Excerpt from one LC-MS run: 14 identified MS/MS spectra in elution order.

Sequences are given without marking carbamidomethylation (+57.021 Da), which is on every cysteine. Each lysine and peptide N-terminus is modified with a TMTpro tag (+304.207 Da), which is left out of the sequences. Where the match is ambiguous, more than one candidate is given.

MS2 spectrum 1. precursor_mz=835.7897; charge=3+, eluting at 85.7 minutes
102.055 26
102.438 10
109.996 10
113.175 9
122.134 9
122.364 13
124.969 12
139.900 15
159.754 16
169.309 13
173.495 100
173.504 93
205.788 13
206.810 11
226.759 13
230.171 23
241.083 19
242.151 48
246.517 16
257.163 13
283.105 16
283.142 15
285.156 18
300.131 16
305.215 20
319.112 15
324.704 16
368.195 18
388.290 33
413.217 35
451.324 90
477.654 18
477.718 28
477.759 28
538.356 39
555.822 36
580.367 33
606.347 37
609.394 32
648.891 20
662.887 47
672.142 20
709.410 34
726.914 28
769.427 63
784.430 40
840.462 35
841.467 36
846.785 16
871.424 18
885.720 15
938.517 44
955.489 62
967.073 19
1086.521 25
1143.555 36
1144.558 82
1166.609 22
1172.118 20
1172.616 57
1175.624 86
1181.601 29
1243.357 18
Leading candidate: DKEETIQDTQEEK (99%)
Fragment ions: 451.324 (y1), 580.367 (y2), 709.410 (y3), 938.517 (y5), 1181.601 (y7), 555.822 (b4²⁺), 606.347 (b5²⁺), 662.887 (b6²⁺), 726.914 (b7²⁺), 784.430 (b8²⁺), 102.055 (E immonium), 305.215 (tag ion)

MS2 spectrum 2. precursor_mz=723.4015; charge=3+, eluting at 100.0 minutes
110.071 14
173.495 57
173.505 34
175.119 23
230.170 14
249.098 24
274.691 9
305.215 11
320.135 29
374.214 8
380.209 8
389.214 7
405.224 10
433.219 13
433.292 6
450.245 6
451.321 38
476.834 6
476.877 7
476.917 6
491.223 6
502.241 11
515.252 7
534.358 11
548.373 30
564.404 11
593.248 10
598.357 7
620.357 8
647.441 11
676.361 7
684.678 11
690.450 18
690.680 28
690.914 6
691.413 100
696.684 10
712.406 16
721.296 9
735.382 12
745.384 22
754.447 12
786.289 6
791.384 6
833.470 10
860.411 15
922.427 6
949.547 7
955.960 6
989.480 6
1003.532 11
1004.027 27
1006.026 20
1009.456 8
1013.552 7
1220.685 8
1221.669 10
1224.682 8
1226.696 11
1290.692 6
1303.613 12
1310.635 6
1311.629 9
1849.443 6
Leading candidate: KQGGTLDDLEEQAR (90%)
Fragment ions: 175.119 (y1), 374.214 (y3), 745.384 (y6), 860.411 (y7), 1303.613 (y12), 433.292 (b2²⁺), 712.406 (b8²⁺), 833.470 (b10²⁺), 305.215 (tag ion)

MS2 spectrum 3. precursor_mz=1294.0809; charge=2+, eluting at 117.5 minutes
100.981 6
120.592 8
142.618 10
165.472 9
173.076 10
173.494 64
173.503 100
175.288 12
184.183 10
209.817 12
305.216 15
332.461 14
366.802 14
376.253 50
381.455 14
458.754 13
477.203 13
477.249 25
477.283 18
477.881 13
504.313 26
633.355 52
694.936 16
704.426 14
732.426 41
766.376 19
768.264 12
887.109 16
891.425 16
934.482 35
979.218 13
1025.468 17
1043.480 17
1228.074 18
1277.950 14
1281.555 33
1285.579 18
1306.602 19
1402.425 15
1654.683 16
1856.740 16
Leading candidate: AQEVSDEGADQEEEAYLRED (90%)
Fragment ions: 766.376 (y6), 1281.555 (y10), 376.253 (b1), 504.313 (b2), 633.355 (b3), 732.426 (b4), 934.482 (b6), 1306.602 (b10), 704.426 (a4), 1285.579 (precursor-NH3²⁺), 305.216 (tag ion)

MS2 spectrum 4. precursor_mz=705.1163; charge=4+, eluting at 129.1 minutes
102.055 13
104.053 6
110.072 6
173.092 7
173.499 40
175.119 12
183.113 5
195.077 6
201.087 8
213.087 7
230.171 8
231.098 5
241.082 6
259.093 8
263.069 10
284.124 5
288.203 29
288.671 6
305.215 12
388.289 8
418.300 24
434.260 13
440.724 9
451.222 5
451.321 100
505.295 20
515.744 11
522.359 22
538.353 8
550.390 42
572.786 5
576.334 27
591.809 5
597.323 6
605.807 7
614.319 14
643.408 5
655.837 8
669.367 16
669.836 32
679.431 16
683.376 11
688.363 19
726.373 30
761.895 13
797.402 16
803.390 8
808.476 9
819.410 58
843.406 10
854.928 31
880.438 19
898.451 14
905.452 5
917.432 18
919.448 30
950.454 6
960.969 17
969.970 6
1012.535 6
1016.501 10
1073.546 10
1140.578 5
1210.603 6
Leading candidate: LPQEEGDHQIADAETAEEVK (99%)
Fragment ions: 451.321 (y1), 550.390 (y2), 679.431 (y3), 808.476 (y4), 418.300 (b1), 643.408 (b3), 1073.546 (b7), 1210.603 (b8), 605.807 (b8²⁺), 669.836 (b9²⁺), 726.373 (b10²⁺), 761.895 (b11²⁺), 819.410 (b12²⁺), 854.928 (b13²⁺), 919.448 (b14²⁺), 969.970 (b15²⁺), 960.969 (b15-H2O²⁺), 173.092 (TA internal), 201.087 (AE internal), 213.087 (ET-H2O internal), 231.098 (ET internal), 241.082 (EE-H2O internal), 259.093 (EE internal), 102.055 (E immonium), 110.072 (H immonium), 305.215 (tag ion)

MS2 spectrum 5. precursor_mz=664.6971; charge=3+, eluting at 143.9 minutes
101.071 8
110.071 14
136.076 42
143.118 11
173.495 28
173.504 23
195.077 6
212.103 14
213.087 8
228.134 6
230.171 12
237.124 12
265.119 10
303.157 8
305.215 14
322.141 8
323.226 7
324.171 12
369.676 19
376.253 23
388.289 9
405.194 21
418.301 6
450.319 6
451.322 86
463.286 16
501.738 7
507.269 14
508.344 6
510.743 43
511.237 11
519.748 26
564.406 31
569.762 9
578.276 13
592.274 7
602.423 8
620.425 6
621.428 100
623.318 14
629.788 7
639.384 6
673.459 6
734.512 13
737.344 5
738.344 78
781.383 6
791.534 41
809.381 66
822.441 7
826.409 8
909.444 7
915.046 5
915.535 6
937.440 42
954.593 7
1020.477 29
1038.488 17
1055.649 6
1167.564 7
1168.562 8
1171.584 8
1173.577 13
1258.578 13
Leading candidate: ASCDAQTYGIGLK (99%)
Fragment ions: 451.322 (y1), 564.406 (y2), 621.428 (y3), 734.512 (y4), 791.534 (y5), 954.593 (y6), 1055.649 (y7), 376.253 (b1), 463.286 (b2), 623.318 (b3), 738.344 (b4), 809.381 (b5), 937.440 (b6), 1038.488 (b7), 1258.578 (b9), 1020.477 (b7-H2O), 781.383 (a5), 909.444 (a6), 228.134 (GIG internal), 237.124 (TY-CO internal), 265.119 (TY internal), 322.141 (TYG internal), 101.071 (Q immonium), 136.076 (Y immonium), 305.215 (tag ion)

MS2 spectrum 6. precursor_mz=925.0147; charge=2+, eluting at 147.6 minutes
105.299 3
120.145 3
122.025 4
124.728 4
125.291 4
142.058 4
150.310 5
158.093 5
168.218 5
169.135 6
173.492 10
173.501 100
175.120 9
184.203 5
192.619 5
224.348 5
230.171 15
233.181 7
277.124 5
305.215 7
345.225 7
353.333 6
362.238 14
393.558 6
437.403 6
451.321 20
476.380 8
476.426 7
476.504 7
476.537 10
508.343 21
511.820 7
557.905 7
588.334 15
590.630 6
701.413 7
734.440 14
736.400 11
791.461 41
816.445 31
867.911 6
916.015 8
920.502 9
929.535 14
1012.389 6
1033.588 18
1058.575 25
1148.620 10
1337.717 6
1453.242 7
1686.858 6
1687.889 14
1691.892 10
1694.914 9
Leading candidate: GPEIDIEGPEGK (99%)
Fragment ions: 451.321 (y1), 508.343 (y2), 734.440 (y4), 791.461 (y5), 920.502 (y6), 1033.588 (y7), 1148.620 (y8), 362.238 (b1), 588.334 (b3), 701.413 (b4), 816.445 (b5), 929.535 (b6), 1058.575 (b7), 916.015 (precursor-H2O²⁺), 305.215 (tag ion)

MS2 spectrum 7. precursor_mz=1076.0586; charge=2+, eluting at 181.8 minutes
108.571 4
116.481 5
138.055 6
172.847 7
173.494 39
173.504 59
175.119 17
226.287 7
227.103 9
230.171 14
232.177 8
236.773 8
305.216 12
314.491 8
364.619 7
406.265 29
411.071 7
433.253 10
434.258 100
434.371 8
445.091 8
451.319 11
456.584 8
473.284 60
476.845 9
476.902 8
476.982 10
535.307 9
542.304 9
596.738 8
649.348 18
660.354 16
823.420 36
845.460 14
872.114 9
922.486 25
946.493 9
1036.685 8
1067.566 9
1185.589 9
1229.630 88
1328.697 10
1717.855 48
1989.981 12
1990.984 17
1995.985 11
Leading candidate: EPEYVPWTATSGPSGIR (90%)
Fragment ions: 175.119 (y1), 946.493 (y10), 1229.630 (y12), 1328.697 (y13), 1717.855 (y16), 434.258 (b1), 660.354 (b3), 823.420 (b4), 922.486 (b5), 406.265 (a1), 227.103 (PE internal), 305.216 (tag ion)

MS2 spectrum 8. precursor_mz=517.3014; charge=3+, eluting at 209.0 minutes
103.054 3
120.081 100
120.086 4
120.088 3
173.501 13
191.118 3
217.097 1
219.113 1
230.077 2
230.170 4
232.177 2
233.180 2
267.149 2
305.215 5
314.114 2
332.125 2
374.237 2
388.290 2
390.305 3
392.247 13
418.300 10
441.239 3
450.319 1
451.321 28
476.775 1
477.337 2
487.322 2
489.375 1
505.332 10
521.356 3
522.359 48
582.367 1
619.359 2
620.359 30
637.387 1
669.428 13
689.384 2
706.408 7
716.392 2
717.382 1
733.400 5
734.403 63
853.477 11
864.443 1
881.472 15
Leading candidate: SLDNFFAK (99%)
Fragment ions: 451.321 (y1), 522.359 (y2), 669.428 (y3), 392.247 (b1), 505.332 (b2), 620.359 (b3), 734.403 (b4), 881.472 (b5), 487.322 (b2-H2O), 716.392 (b4-H2O), 717.382 (b4-NH3), 864.443 (b5-NH3), 477.337 (a2), 706.408 (a4), 853.477 (a5), 191.118 (FA-CO internal), 219.113 (FA internal), 230.077 (DN internal), 120.081 (F immonium), 305.215 (tag ion)

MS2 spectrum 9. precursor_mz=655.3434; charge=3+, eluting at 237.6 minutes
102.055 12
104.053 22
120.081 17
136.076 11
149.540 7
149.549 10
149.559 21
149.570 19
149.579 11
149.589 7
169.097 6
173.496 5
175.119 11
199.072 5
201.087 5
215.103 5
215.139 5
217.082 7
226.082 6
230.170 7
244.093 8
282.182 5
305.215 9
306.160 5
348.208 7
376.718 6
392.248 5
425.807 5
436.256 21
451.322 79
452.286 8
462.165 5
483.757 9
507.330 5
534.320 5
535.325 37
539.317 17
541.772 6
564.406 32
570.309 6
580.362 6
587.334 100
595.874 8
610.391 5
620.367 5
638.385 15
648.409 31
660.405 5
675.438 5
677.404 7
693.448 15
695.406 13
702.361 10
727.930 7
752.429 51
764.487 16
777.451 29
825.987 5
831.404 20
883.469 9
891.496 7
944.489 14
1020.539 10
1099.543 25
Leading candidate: MVIENELEDPAIMR (99%)
Fragment ions: 175.119 (y1), 306.160 (y2), 587.334 (y5), 702.361 (y6), 831.404 (y7), 944.489 (y8), 436.256 (b1), 535.325 (b2), 648.409 (b3), 777.451 (b4), 891.496 (b5), 1020.539 (b6), 570.309 (y5-NH3), 507.330 (a2), 282.182 (PAI internal), 102.055 (E immonium), 104.053 (M immonium), 305.215 (tag ion)

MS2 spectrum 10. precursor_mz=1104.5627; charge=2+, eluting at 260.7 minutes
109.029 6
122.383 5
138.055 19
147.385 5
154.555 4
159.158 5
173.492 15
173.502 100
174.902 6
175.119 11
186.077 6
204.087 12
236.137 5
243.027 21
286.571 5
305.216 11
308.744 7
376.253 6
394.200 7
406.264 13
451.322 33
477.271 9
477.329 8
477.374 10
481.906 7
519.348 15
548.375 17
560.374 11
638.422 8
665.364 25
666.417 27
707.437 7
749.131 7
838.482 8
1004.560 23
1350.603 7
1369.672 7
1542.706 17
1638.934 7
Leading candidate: TLFPYTGTNEDELTFR (90%)
Fragment ions: 175.119 (y1), 665.364 (y5), 1542.706 (y13), 406.264 (b1), 519.348 (b2), 666.417 (b3), 638.422 (a3), 305.216 (tag ion)

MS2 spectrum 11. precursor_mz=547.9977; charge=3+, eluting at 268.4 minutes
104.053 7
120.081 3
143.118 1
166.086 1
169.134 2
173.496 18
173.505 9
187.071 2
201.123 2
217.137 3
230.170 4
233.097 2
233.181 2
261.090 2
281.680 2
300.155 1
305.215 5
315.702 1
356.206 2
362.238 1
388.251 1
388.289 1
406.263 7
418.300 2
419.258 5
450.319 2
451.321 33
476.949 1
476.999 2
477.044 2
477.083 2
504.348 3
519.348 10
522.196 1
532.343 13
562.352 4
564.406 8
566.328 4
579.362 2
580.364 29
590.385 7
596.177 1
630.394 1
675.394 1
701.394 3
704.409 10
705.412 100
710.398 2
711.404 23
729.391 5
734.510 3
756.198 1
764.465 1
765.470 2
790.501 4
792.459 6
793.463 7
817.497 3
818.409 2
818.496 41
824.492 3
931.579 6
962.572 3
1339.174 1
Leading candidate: TLADIIMEK (99%)
Fragment ions: 451.321 (y1), 580.364 (y2), 711.404 (y3), 356.206 (y3²⁺), 824.492 (y4), 406.263 (b1), 519.348 (b2), 590.385 (b3), 705.412 (b4), 818.496 (b5), 931.579 (b6), 562.352 (y2-H2O), 281.680 (y2-H2O²⁺), 790.501 (a5), 187.071 (AD internal), 233.097 (ME-CO internal), 261.090 (ME internal), 300.155 (LAD internal), 104.053 (M immonium), 305.215 (tag ion)

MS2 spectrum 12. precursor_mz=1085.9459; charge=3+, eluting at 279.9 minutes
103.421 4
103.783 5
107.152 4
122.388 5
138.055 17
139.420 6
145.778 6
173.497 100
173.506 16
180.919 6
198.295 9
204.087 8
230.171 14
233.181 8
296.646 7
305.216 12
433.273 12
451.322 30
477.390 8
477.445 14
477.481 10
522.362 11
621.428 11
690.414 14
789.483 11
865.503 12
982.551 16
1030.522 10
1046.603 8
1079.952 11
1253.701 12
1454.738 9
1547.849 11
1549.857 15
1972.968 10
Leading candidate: GAVSAVQQELDKESGALVDEVAK (90%)
Fragment ions: 451.322 (y1), 522.362 (y2), 621.428 (y3), 865.503 (y5), 433.273 (b2), 690.414 (b5), 789.483 (b6), 982.551 (b13²⁺), 1253.701 (b19²⁺), 1079.952 (precursor-H2O³⁺), 305.216 (tag ion)

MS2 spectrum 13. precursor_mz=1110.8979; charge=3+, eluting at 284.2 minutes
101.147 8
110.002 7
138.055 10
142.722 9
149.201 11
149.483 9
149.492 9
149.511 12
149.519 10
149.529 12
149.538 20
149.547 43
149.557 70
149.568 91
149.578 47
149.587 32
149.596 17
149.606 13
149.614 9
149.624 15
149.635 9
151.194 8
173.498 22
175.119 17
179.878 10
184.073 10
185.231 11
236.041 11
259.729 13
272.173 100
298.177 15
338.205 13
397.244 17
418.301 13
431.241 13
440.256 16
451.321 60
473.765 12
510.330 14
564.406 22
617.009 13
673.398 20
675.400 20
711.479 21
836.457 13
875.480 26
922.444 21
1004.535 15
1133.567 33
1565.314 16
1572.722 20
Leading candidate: LQEAEEELQLPPEGTVGGQFSTADIDPR (90%)
Fragment ions: 175.119 (y1), 272.173 (y2), 922.444 (y18²⁺), 418.301 (b1), 675.400 (b3), 875.480 (b5), 1004.535 (b6), 1133.567 (b7)

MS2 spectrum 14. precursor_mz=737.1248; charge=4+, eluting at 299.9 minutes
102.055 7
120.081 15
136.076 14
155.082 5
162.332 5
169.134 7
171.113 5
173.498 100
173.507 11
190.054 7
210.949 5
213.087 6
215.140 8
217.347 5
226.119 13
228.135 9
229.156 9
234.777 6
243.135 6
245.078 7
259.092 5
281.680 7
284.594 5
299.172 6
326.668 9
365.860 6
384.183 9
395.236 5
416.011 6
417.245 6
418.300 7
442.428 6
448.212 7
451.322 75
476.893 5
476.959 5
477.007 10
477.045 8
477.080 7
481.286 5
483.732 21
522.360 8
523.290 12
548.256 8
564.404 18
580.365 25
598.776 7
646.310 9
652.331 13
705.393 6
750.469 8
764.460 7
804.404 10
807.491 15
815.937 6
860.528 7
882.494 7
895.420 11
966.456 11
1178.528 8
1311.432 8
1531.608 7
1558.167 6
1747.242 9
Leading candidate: M[+15.9949]AEDQAETIANLIEECGGLEK (90%)
Fragment ions: 451.322 (y1), 580.365 (y2), 750.469 (y4), 807.491 (y5), 523.290 (b2), 652.331 (b3), 895.420 (b5), 966.456 (b6), 281.680 (y2-H2O²⁺), 1178.528 (b8-H2O), 228.135 (GGL internal), 299.172 (IAN internal), 102.055 (E immonium)

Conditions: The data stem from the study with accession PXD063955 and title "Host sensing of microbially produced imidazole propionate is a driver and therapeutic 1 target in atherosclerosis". The sample originates from Mus musculus. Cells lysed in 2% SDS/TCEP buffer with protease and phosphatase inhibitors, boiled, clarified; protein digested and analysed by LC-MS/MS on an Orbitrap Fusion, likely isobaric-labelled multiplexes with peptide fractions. The sample was digested using trypsin. Fragmentation: HCD; instrument: Orbitrap Fusion.